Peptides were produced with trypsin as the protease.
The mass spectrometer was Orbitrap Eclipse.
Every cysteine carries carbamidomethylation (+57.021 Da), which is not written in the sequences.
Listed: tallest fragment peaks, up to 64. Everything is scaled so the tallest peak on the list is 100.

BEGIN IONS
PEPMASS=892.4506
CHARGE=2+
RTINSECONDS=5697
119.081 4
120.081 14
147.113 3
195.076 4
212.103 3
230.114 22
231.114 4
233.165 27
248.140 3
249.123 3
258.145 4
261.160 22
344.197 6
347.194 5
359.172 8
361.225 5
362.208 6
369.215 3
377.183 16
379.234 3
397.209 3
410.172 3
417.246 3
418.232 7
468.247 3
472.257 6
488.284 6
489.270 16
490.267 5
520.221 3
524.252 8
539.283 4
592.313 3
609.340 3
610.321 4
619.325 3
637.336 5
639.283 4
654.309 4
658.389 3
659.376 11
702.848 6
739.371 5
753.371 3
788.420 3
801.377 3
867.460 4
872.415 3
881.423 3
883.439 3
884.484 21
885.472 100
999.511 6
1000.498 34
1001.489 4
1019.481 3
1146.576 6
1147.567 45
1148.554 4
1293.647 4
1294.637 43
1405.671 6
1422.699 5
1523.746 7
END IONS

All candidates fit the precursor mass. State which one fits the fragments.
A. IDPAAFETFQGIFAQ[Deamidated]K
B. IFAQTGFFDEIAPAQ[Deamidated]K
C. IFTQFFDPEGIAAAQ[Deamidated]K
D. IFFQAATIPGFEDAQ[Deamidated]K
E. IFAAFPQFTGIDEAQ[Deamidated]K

The answer is C. Tally of matched b and y ions: 4 for A, 4 for B, 16 for C, 4 for D and 4 for E.

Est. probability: 0.98
Peak assignments: 885.472 -> y9, 1147.567 -> y11, 1294.637 -> y12, 1000.498 -> y10, 233.165 -> a2, 230.114 -> int TQ, 261.160 -> b2, 489.270 -> y5, 377.183 -> int FTQ, 120.081 -> imm F, 659.376 -> y7, 359.172 -> int FTQ-H2O, 524.252 -> int FTQF, 1523.746 -> y14, 418.232 -> y4, 362.208 -> b3, 472.257 -> b4-H2O, 702.848 -> y13-H2O 2+, 344.197 -> b3-H2O, 1405.671 -> y13-NH3, 490.267 -> b4, 347.194 -> y3, 637.336 -> b5, 1422.699 -> y13, 539.283 -> int PEGIAA, 258.145 -> y2-H2O, 231.114 -> int FT-H2O, 867.460 -> y9-H2O, 619.325 -> b5-H2O, 410.172 -> int FFD, 249.123 -> int FT, 397.209 -> int PEGI, 468.247 -> int PEGIA, 788.420 -> y8, 212.103 -> int TQ-H2O, 883.439 -> precursor-H2O 2+, 881.423 -> b7-H2O, 147.113 -> y1, 609.340 -> a5, 753.371 -> y14-H2O 2+